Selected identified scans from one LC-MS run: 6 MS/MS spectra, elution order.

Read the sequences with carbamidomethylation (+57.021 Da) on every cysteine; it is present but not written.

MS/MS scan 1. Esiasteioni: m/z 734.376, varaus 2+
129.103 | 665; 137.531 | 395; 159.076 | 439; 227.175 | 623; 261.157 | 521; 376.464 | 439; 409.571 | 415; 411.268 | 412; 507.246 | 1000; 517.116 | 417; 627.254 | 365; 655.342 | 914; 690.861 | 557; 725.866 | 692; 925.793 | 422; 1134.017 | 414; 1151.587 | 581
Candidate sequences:
1. SAGTGDSKFDKLNK, 90%
Mods: none; Calculated mass: 1466.7365 Da; Order not shown by the fragments: G3-L12, N13-K14
Fragment ions: y12++ (655.342), parent-NH3++ (725.866), y1-H2O+ (129.103), y13++ (690.861), y2+ (261.157), b2+ (159.076)

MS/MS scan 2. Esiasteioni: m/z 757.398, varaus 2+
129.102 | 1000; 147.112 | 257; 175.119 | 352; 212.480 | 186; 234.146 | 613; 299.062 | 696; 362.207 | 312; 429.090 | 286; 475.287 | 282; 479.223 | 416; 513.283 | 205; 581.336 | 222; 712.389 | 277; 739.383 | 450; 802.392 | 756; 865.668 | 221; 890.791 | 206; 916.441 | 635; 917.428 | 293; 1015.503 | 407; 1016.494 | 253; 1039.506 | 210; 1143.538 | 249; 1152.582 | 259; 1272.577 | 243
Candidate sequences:
1. KLEQVNPDDLQSK, 99%
Mods: none; Calculated mass: 1512.7784 Da; Order not shown by the fragments: K1-Q4, P7-D9
Fragment ions: y1-H2O+ (129.102), y7+ (802.392), y8+ (916.441), y2+ (234.146), y9+ (1015.503), y3+ (362.207), y4+ (475.287), b6+ (712.389), b10+ (1152.582), y1+ (147.112), b5-NH3+ (581.336), b9+ (1039.506)

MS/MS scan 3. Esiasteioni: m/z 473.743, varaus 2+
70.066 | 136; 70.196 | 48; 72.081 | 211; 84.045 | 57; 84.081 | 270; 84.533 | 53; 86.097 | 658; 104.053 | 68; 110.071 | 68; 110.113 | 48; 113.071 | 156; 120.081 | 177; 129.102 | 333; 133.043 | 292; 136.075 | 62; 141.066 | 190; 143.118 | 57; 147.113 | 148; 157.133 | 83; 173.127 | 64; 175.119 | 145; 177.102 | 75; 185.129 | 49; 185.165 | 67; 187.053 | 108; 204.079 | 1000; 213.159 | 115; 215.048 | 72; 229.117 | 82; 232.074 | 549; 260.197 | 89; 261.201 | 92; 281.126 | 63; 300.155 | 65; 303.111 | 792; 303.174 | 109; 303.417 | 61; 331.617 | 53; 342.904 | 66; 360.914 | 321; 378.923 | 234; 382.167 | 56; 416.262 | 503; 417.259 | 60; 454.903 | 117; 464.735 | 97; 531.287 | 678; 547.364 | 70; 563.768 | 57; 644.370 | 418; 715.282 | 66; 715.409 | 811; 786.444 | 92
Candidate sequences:
1. CAAIDLAGR, 99%
Mods: only the fixed ones; Calculated mass: 945.4702 Da; Order not shown by the fragments: A7-G8
Fragment ions: a2+ (204.079), y7+ (715.409), b3+ (303.111), y5+ (531.287), imm(L/I) (86.097), b2+ (232.074), y4+ (416.262), y6+ (644.370), a1+ (133.043), y1+ (175.119), y3+ (303.174), parent-H2O++ (464.735), y8+ (786.444), int AI-CO (157.133), int ID (229.117), int AID (300.155), int AI (185.129)

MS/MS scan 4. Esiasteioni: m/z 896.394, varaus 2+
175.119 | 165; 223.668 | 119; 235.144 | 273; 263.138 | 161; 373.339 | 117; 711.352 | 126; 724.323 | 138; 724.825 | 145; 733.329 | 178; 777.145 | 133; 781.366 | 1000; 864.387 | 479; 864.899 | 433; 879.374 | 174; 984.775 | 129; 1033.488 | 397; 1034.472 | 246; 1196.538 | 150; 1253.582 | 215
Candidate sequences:
1. YVEM[Oxidation]GYHNAQFNFR, 90%
Mods: oxidation on M4; Calculated mass: 1790.7835 Da; Order not shown by the fragments: Y1-V2, E3-M4, H7-A9, Q10-F13
Fragment ions: y8+ (1033.488), a2+ (235.144), y10+ (1253.582), y1+ (175.119), b2+ (263.138), y9+ (1196.538), y5+ (711.352)

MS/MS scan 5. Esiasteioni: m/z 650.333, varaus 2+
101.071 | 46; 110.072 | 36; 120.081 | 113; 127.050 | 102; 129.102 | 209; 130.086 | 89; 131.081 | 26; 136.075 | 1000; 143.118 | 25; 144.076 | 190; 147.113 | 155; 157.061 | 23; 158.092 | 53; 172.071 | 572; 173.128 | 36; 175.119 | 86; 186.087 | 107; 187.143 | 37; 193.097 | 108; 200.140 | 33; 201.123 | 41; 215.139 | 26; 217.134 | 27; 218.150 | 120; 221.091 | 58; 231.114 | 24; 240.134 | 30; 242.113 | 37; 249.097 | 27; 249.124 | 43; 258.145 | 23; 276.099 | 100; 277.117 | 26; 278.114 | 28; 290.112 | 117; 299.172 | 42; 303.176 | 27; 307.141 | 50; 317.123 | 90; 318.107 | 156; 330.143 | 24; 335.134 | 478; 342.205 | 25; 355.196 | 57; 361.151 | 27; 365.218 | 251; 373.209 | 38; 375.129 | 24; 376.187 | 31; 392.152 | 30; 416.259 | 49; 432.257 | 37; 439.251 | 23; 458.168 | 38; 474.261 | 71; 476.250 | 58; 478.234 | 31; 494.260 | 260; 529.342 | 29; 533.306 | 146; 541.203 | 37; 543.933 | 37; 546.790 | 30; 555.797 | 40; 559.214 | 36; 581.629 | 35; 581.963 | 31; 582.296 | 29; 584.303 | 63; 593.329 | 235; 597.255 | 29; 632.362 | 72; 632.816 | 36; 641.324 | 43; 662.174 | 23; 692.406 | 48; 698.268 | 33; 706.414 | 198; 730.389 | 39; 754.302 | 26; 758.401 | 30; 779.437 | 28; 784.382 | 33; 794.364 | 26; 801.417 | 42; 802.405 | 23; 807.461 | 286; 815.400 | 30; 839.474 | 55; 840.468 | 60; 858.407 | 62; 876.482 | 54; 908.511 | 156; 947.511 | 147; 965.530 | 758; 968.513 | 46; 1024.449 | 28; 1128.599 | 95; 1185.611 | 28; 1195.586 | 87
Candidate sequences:
1. NGYGTTLVEFAK, 99%
Mods: none; Calculated mass: 1298.6507 Da; Order not shown by the fragments: none
Fragment ions: imm(Y) (136.075), y9+ (965.530), b2+ (172.071), b3+ (335.134), y7+ (807.461), y4+ (494.260), y3+ (365.218), y5+ (593.329), y1-H2O+ (129.102), y6+ (706.414), a2+ (144.076), b3-NH3+ (318.107), y8+ (908.511), y1+ (147.113), y9-H2O+ (947.511), y2+ (218.150), imm(F) (120.081), int GY-CO (193.097), y10+ (1128.599), b3-H2O+ (317.123), y1-NH3+ (130.086), y9-H2O++ (474.261), y11-H2O++ (584.303), int GY (221.091), y4-H2O+ (476.250), a3+ (307.141), int EF-CO (249.124), parent-H2O++ (641.324), y2-NH3+ (201.123), y10-H2O++ (555.797), int GTTL (373.209), int TL-CO (187.143), y2-H2O+ (200.140), int VEF (376.187), b4+ (392.152), y11+ (1185.611), int GYG (278.114), int EF (277.117), int TL (215.139), int LVE (342.205), b4-NH3+ (375.129)

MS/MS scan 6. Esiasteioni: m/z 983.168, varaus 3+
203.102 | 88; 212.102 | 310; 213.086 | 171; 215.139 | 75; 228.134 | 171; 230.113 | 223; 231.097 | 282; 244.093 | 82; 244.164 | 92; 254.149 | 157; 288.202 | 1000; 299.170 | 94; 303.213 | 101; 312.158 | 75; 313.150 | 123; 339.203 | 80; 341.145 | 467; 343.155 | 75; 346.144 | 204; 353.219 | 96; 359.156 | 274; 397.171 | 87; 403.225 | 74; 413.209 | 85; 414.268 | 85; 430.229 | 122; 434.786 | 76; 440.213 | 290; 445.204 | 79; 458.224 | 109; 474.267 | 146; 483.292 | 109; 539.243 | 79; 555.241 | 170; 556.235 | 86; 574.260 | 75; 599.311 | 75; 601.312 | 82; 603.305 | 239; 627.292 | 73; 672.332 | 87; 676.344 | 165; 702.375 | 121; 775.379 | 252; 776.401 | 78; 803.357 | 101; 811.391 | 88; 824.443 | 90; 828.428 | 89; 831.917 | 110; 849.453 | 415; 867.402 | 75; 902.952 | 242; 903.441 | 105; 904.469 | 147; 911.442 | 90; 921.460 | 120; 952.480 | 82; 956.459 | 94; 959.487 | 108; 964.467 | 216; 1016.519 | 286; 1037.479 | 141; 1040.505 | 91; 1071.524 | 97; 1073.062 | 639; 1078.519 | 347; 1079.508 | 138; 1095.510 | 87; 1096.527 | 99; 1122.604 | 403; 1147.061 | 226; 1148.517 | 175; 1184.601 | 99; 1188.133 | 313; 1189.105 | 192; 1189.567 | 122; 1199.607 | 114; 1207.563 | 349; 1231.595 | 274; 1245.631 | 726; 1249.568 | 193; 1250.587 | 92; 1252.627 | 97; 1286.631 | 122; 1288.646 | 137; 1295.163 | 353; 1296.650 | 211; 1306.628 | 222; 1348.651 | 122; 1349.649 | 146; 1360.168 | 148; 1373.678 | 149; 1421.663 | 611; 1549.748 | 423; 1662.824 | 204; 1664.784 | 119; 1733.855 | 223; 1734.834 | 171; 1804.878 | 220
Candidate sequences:
1. GATEVDMVINIAALKDVENDFVEADIR, 90%
Mods: none; Calculated mass: 2946.4645 Da; Order not shown by the fragments: G1-T3, I26-R27
Fragment ions: y2+ (288.202), y22++ (1245.631), y19++ (1073.062), y12+ (1421.663), b4-H2O+ (341.145), y13+ (1549.748), y7+ (849.453), y20++ (1122.604), y23++ (1295.163), y10+ (1207.563), y9+ (1078.519), y21++ (1188.133), b3-H2O+ (212.102), b5-H2O+ (440.213), y18++ (1016.519), int TE (231.097), b4+ (359.156), y13++ (775.379), y16++ (902.952), y5+ (603.305), b3+ (230.113), y15+ (1733.855), y11+ (1306.628), y16+ (1804.878), y8+ (964.467), y14+ (1662.824), int VDM (346.144), int TE-H2O (213.086), int IN (228.134), b6-H2O+ (555.241), y4+ (474.267), y10-H2O+ (1189.567), y23-NH3++ (1286.631), a5+ (430.229), y6+ (702.375), y14++ (831.917), b5+ (458.224), y17++ (959.487), b8+ (803.357), int NIA (299.170), int TE-CO (203.102), int EN (244.093), y3+ (403.225)

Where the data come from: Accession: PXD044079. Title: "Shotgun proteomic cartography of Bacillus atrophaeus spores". Sample: Bacillus atrophaeus ATCC 9372. Recorded for this sample: strain: ATCC 9372; material: spores; extract: SDS-PAGE single band, trypsin digest. Protein cleavage by trypsin. The instrument was Q Exactive HF.